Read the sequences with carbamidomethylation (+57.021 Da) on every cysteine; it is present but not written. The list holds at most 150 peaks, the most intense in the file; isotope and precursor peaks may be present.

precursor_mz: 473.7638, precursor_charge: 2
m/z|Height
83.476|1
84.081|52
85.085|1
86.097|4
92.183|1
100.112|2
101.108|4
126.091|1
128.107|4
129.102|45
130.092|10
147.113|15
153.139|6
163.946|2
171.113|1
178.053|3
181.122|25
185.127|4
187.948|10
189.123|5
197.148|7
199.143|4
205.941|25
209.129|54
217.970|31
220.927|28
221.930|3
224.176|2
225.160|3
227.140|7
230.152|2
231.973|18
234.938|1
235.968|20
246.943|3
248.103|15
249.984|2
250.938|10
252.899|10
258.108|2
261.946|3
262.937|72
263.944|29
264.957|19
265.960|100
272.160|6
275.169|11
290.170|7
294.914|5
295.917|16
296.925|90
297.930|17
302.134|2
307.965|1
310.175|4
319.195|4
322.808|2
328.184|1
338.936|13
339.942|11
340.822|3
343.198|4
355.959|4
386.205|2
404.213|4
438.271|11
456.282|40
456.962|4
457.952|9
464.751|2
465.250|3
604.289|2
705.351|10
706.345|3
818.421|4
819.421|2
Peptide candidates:
1. KLTEAEGAK [fairly high, 90%]
Mods: none
Calculated monoisotopic mass: 945.5131 Da
Precursor error: -0.1 ppm
Share of listed intensity explained: 18%
Protein match: Cell wall surface anchor family protein (SP_0463, A0A0H2UNM7)
Taxon: Streptococcus pneumoniae
Measured neutral mass: 945.513 Da
Order not fixed by the main ion series: E4-A5, G7-A8
Assigned peaks:
mz,ion
84.081,imm K-NH3
129.102,y1-H2O
147.113,y1
275.169,y3
705.351,y7
272.160,b5++
86.097,imm L/I
818.421,y8
404.213,y4
101.108,a1
465.250,p-NH3++
225.160,b2-NH3
224.176,b2-H2O
819.421,y8 M+1
464.751,p-H2O++
604.289,y6
386.205,y4-H2O
85.085,imm K-NH3 M+1

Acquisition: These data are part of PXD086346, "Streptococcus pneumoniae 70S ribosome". Species of origin: Streptococcus pneumoniae TIGR4. Experimental condition: strain: TIGR4; material: purified 70S ribosome; genotype: wild type; extract: in-gel trypsin digest, three gel slices. Proteolysis was carried out with trypsin. Run on Q Exactive HF.